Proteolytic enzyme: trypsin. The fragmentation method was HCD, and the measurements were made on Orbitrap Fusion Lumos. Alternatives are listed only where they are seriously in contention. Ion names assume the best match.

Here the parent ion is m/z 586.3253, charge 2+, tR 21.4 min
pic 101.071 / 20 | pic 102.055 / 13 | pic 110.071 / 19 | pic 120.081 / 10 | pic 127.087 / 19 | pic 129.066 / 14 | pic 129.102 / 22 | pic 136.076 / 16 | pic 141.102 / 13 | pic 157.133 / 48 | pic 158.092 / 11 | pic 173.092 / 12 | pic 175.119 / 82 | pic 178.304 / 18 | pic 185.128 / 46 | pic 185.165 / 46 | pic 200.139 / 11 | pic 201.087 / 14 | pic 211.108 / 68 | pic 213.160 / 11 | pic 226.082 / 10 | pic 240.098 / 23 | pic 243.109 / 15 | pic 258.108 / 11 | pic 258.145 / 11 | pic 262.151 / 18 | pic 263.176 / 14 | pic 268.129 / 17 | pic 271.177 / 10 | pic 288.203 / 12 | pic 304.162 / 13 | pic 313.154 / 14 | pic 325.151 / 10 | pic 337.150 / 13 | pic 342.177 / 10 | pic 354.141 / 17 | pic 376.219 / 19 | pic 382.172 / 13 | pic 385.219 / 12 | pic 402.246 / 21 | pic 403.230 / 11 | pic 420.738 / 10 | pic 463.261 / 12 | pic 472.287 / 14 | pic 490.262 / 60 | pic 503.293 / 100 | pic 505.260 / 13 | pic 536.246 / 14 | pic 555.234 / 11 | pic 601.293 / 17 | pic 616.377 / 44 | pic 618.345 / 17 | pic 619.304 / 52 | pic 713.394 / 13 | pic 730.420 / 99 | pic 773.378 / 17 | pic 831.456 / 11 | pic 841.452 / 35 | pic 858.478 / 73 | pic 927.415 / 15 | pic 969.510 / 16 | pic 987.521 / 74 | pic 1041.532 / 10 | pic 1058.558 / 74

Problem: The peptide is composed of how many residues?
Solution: The peptide has 10 residues.

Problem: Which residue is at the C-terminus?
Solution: The residue is arginine (R).

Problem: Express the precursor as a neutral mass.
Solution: 1170.636 Da [(m/z − 1.00728) × 2].

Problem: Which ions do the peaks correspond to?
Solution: imm. Q = 101.071, imm. E = 102.055, a_2 = 157.133, y_1-NH3 = 158.092, internal AE-CO = 173.092, y_1 = 175.119, b_2 = 185.128, internal AE = 201.087, internal EQ-H2O = 240.098, internal QN = 243.109, internal EQ = 258.108, y_2-NH3 = 271.177, y_2 = 288.203, y_3-NH3 = 385.219, y_3 = 402.246, y_7-H2O++ = 420.738, y_4 = 503.293, y_5 = 616.377, y_6-NH3 = 713.394, y_6 = 730.420, y_7-NH3 = 841.452, y_7 = 858.478, y_8-H2O = 969.510, y_8 = 987.521, y_9-NH3 = 1041.532, y_9 = 1058.558

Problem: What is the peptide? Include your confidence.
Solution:
* IAEQNITNLR	secure

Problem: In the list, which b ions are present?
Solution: b2.

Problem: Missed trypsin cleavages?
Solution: No, none.